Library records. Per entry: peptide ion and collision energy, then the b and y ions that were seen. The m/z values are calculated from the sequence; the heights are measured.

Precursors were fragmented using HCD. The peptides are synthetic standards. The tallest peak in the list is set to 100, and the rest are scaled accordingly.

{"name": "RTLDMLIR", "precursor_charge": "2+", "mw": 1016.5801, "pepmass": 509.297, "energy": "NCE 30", "masses": [175.1190,258.1561,288.2030,365.6995,371.2401,401.2871,422.2415,486.2671,532.3276,617.3076,647.3545,730.3916,760.4386,843.4757,861.4863], "heights": [69,1,3,2,2,3,1,91,100,20,7,40,10,30,25], "ion": ["y1","b2","y2","b6(2+)","b3","y3","b7(2+)","b4","y4","b5","y5","b6","y6","b7","y7"]}

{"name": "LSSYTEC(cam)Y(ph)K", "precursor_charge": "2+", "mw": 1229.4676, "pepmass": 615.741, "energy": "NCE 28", "masses": [147.1128,201.1234,390.1425,550.1731,679.2157,780.2634,943.3267,1030.3588,1117.3907], "heights": [35,36,19,38,25,97,42,100,69], "ion": ["y1","b2","y2","y3","y4","y5","y6","y7","y8"]}

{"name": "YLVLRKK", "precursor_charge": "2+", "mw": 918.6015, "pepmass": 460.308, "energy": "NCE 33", "masses": [147.1128,275.2078,277.1547,322.2343,376.2231,378.7763,431.3089,544.3929,643.4614,756.5454,773.5032], "heights": [10,3,25,8,3,11,6,36,100,29,5], "ion": ["y1","y2","b2","y5(2+)","b3","y6(2+)","y3","y4","y5","y6","b6"]}

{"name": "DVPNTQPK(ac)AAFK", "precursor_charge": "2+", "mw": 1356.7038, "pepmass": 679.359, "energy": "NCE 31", "masses": [147.1128,215.1026,294.1812,352.2105,365.2183,436.2554,572.3115,606.3610,703.4138,831.4723,932.5200,1046.5629,1143.6157], "heights": [8,5,7,2,7,10,83,4,100,9,34,22,20], "ion": ["y1","b2","y2","y6(2+)","y3","y4","y10(2+)","y5","y6","y7","y8","y9","y10"]}

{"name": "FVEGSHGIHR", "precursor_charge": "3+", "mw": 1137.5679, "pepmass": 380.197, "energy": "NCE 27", "masses": [175.1190,247.1441,310.1748,312.1779,353.6908,382.2015,425.2619,446.7228,482.2834,496.2570,619.3423,706.3743,763.3958,892.4384], "heights": [23,13,35,16,13,42,8,100,55,56,9,3,12,3], "ion": ["y1","b2","y5(2+)","y2","y6(2+)","y7(2+)","y3","y8(2+)","y4","y9(2+)","y5","y6","y7","y8"]}

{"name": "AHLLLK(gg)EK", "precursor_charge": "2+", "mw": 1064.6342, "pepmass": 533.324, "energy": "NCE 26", "masses": [147.1128,209.1033,276.1554,322.1874,435.2714,497.8058,518.2933,548.3555,631.3774,744.4614,790.4934,857.5455,919.5359], "heights": [4,100,4,50,14,45,16,8,28,54,4,91,5], "ion": ["y1","b2","y2","b3","b4","y7(2+)","y3","b5","y4","y5","b6","y6","b7"]}